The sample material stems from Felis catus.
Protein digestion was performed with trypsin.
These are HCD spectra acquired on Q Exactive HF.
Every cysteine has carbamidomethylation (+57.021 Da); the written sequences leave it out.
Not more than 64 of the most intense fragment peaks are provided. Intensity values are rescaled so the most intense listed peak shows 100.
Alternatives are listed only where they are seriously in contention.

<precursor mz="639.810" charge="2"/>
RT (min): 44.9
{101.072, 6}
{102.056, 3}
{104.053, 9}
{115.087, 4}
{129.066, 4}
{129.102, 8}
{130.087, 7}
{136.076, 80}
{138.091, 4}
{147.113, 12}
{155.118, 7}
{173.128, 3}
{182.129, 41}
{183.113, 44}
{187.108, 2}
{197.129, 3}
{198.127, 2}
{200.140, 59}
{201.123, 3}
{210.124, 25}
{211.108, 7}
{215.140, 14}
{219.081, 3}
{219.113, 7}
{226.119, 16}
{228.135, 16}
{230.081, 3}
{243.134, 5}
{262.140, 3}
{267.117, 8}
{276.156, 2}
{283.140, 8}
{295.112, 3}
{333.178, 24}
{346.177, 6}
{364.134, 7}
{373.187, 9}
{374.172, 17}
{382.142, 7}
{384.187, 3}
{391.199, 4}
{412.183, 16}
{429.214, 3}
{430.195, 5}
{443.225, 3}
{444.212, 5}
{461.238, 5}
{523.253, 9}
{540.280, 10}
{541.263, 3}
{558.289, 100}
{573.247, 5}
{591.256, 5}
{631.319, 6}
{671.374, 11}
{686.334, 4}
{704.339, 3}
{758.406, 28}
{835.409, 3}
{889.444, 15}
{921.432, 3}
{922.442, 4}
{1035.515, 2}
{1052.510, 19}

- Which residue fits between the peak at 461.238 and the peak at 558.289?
  Measured gap 97.051 versus residue mass 97.053: a match to proline (P).

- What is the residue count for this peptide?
  11 residues.

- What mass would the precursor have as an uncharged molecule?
  By the relation M = (m/z − 1.00728) × 2, M is 1277.605 Da.

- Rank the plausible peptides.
  (-17.03)-QVYM(+15.99)SLPQGEK
Conf.: confident

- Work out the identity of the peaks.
  101.072	imm. Q
102.056	imm. E
104.053	imm. M
129.102	y1-H2O
130.087	y1-NH3
136.076	imm. Y
147.113	y1
173.128	SL-CO internal
183.113	a2
201.123	SL internal
211.108	b2
226.119	PQ internal
276.156	y2
283.140	PQG internal
333.178	y3
346.177	a3
374.172	b3
412.183	PQGE internal
443.225	y4-H2O
444.212	y4-NH3
461.238	y4
540.280	y5-H2O
541.263	y5-NH3
558.289	y5
671.374	y6
758.406	y7

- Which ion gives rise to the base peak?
  mz=558.289; ion=y5; description=the last 5 residues (PQGEK), charge 1+